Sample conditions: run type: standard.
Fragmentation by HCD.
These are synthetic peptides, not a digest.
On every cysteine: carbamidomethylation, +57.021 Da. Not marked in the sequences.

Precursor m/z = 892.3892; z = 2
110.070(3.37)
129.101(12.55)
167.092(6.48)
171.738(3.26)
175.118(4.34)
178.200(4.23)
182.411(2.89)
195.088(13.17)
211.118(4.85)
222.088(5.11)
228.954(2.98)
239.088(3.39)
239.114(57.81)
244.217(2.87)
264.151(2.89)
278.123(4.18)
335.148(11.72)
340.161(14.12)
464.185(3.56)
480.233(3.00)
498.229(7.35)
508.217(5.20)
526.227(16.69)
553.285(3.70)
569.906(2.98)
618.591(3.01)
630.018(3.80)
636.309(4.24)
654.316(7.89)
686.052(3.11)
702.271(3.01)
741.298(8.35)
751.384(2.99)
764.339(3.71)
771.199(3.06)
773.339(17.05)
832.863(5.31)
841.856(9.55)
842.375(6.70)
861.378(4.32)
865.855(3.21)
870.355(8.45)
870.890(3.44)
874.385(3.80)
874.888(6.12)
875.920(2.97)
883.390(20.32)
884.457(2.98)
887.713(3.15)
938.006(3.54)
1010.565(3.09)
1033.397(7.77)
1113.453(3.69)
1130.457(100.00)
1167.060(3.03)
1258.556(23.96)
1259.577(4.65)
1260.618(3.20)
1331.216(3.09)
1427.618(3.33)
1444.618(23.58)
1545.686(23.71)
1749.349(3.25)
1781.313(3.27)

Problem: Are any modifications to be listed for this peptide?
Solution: No modification to report.

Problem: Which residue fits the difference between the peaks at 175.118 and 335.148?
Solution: The gap equals 160.030 and corresponds to cysteine (C) with carbamidomethylation, which has a residue mass of 160.031.

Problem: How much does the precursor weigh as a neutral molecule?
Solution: 1782.764 Da, found by subtracting 1.00728 from the m/z and multiplying the difference by 2.

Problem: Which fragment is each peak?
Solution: 175.118 y1 +R | 335.148 y2 +C | 464.185 y3 +E | 741.298 y5 +YN | 870.355 y6 +E | 1033.397 y7 +Y | 1130.457 y8 +P | 1258.556 y9 +K | 1444.618 y11 +GE | 1545.686 y12 +T | 773.339 y12^2+ | 841.856 y13^2+ +H | 239.114 b2 +TH | 340.161 b3 +T | 526.227 b5 +GE | 654.316 b6 +K | 751.384 b7 +P | 764.339 y12-H2O^2+ | 832.863 y13-H2O^2+ | 508.217 b5-H2O | 636.309 b6-H2O | 211.118 a2 | 498.229 a5 | 883.390 prec-H2O^2+ | 110.070 immonium H

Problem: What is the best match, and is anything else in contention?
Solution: THTGEKPYEYNECR, confident

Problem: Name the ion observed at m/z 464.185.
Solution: That's y3 at m/z 464.185, in other words the last 3 residues (ECR), charge 1+.

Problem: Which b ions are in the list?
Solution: b2, b3, b5, b6 and b7.

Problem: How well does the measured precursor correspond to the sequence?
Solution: Using the theoretical m/z of 892.3889, one obtains an error of +0.4 ppm.

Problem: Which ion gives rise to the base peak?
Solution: m/z 1130.457 is y8: the last 8 residues (PYEYNECR), charge 1+.